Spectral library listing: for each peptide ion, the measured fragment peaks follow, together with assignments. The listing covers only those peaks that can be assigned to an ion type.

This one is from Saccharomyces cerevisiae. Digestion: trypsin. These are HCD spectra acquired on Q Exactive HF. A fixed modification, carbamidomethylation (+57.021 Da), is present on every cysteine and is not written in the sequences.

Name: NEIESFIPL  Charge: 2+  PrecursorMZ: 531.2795
120.081	6 imm F
215.139	2 internal EI-CO
216.098	3 a2
226.083	3 b2-H2O
229.154	100 y2
243.135	3 internal EI
244.093	14 b2
339.166	1 b3-H2O
346.139	5 internal ESF-H2O
357.177	12 b3
364.151	3 internal ESF
477.232	1 internal IESF
486.220	4 b4
555.240	5 b5-H2O
702.305	5 b6-H2O
720.321	2 b6
Estimated probability: 99%